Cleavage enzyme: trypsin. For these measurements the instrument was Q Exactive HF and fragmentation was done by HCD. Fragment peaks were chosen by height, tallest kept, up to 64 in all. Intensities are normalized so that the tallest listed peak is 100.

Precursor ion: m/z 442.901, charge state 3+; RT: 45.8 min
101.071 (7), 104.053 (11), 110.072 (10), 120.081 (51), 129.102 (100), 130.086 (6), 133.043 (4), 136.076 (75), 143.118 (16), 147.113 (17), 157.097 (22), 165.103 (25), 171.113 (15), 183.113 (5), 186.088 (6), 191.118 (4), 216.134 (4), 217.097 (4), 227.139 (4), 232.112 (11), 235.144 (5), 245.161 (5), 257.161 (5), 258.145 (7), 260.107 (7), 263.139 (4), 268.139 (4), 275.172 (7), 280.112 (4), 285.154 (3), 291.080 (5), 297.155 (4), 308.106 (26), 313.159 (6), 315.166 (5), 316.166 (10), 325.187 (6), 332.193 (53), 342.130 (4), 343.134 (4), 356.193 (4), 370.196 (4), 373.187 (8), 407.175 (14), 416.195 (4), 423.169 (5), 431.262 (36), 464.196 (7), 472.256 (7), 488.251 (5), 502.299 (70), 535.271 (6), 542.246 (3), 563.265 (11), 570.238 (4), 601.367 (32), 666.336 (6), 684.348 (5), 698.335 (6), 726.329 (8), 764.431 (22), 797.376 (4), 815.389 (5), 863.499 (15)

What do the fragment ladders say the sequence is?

Neutral precursor mass: 1325.681 Da, from m/z 442.901 at charge 3+.

y series from the C-terminal end, starting value H2O + H+ (19.018):
y1 147.113: +128.095 = K
y2 275.172: +128.059 = Q
y3 332.193: +57.021 = G
y4 431.262: +99.069 = V
y5 502.299: +71.037 = A
y6 601.367: +99.068 = V
y7 764.431: +163.064 = Y
y8 863.499: +99.068 = V
Last y ion to whole peptide (MH+): 463.19 = an unassigned stretch

b ladder (N-terminus first), start = proton (1.007):
b? 157.097: +156.090 = a mass that would fit R, or G + V
b? 464.196: +307.099 = a mass that would fit C(+57.02) + F
b? 563.265: +99.069 = V
b? 726.329: +163.064 = Y

Putting the steps together: [156.090 Da][307.099 Da]VYVAVGQK. This is not a full sequence.

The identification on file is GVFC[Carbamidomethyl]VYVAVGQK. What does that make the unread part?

GV accounts for the 156.090 gap (calc. 156.090).
FC[Carbamidomethyl] accounts for the 307.099 gap (calc. 307.099).
Calculated mass 1325.680 Da; observed 1325.681 Da.

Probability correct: 99%
Marked peaks: 101.071 is imm Q; 120.081 is imm F; 129.102 is a2; 130.086 is y1-17; 133.043 is imm C(cam); 136.076 is imm Y; 143.118 is internal VA-28; 147.113 is y1; 157.097 is b2; 171.113 is internal VA; 186.088 is internal GQ; 216.134 is y4^2; 232.112 is internal C[Carbamidomethyl]V-28; 235.144 is internal VY-28; 257.161 is y2-18; 258.145 is y2-17; 260.107 is internal C[Carbamidomethyl]V; 263.139 is internal VY; 275.172 is y2; 280.112 is internal FC[Carbamidomethyl]-28; 285.154 is internal VGQ; 308.106 is internal FC[Carbamidomethyl]; 315.166 is y3-17; 332.193 is y3; 356.193 is internal AVGQ; 407.175 is internal VFC[Carbamidomethyl]; 423.169 is internal C[Carbamidomethyl]VY; 431.262 is y4; 464.196 is b4; 502.299 is y5; 535.271 is a5; 563.265 is b5; 570.238 is internal FC[Carbamidomethyl]VY; 601.367 is y6; 698.335 is a6; 726.329 is b6; 764.431 is y7; 863.499 is y8